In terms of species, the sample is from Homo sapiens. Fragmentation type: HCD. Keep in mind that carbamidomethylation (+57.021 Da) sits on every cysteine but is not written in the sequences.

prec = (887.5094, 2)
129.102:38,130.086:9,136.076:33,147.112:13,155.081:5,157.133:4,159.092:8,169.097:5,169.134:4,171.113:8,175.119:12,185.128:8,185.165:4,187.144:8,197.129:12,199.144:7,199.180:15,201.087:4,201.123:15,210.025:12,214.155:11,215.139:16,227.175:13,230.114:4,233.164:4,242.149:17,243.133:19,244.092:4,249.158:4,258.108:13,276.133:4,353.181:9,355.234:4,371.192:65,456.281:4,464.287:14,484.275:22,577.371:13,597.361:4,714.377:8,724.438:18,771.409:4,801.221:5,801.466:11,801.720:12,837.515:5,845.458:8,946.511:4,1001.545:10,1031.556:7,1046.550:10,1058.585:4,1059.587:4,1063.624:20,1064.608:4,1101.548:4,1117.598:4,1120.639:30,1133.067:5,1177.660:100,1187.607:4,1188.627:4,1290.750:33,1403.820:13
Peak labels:
147.112: y1
464.287: y4
577.371: y5
724.438: y6
837.515: y7
1063.624: y9
1120.639: y10
1177.660: y11
1290.750: y12
1403.820: y13
243.133: b2
371.192: b3
484.275: b4
597.361: b5
129.102: y1-H2O
130.086: y1-NH3
353.181: b3-H2O
215.139: a2
456.281: a4
155.081: internal GP
171.113: internal LG
199.180: internal LL-CO
214.155: internal QL-CO
227.175: internal LL
230.114: internal EQ-CO
242.149: internal QL
258.108: internal EQ
355.234: internal QLL
Proposed peptide: LEQLLGGPEIFLGFLK - confident
PTMs: none
Formula: C86H136N18O22
Calculated mass: 1773.0077 Da
Precursor mass error: -1.9 ppm
Taxon: Homo sapiens
Observed mass: 1773.004 Da
Order not shown by the fragments: L1-E2, P8-E9, G13-L15